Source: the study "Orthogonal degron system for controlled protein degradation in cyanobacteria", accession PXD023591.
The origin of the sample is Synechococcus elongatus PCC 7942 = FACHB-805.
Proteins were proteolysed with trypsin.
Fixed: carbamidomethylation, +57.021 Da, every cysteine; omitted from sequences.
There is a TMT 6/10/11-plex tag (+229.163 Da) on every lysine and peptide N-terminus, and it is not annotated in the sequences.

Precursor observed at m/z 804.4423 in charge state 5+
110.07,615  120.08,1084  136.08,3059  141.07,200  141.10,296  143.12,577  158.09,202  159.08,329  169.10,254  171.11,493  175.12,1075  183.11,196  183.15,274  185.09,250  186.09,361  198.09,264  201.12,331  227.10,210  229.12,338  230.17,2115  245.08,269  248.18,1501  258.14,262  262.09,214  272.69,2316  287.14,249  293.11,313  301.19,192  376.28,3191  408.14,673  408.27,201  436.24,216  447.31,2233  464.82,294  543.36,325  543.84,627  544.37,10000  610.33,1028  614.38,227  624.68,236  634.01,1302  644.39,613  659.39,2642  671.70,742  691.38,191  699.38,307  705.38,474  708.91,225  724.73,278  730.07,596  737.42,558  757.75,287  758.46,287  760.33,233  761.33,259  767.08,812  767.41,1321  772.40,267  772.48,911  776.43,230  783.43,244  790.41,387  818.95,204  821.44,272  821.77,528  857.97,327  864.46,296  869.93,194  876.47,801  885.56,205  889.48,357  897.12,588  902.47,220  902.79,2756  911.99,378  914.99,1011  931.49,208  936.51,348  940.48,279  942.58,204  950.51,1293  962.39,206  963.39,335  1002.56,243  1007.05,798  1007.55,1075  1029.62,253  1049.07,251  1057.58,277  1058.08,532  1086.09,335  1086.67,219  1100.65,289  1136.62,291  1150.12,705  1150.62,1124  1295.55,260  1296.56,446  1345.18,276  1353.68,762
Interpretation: LRDKDFNFGYNALTGQYEDLVASGILDPAK
Confidence in the match: confident, 99%
Mods: only the fixed ones
Formula: C174[13C]12H288N41[15N]3O54
Error: +7.3 ppm
Matched intensity: 77%
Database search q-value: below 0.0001
Protein: Chaperonin GroEL 2 (groEL2, Q5N3T6)
Location: 470-499
Stretches of unproven order: L1-D3, K4-D5, F6-G9
Fragment assignments: {"120.08": "imm F", "136.08": "imm Y", "141.07": "int. TG-H2O", "141.10": "int. PA-CO", "143.12": "int. VA-CO", "158.09": "int. NA-CO", "159.08": "int. TG", "169.10": "int. PA", "171.11": "int. VA", "186.09": "int. NA", "201.12": "int. DL-CO", "229.12": "int. DL", "230.17": "whole tag", "245.08": "int. ED", "258.14": "int. VAS", "272.69": "y3++", "287.14": "int. TGQ", "293.11": "int. YE", "376.28": "y1+", "408.14": "int. YED", "447.31": "y2+", "543.84": "b5++", "544.37": "y3+", "610.33": "b11+++", "614.38": "b3+", "634.01": "b12+++", "659.39": "y4+", "671.70": "b13+++", "705.38": "b14+++", "767.08": "b16+++", "767.41": "b16+++ 13C", "772.48": "y5+", "776.43": "b9++", "821.44": "b17+++", "821.77": "b17+++ 13C", "857.97": "b10++", "864.46": "b18+++", "885.56": "y6+", "902.79": "b19+++", "914.99": "b11++", "940.48": "b20+++", "942.58": "y7+", "950.51": "b12++", "1007.05": "b13++", "1007.55": "b13++ 13C", "1029.62": "y8+", "1049.07": "b14-NH3++", "1057.58": "b14++", "1058.08": "b14++ 13C", "1086.09": "b15++", "1086.67": "b5+", "1100.65": "y9+", "1150.12": "b16++", "1150.62": "b16++ 13C", "1345.18": "b19-NH3++", "1353.68": "b19++"}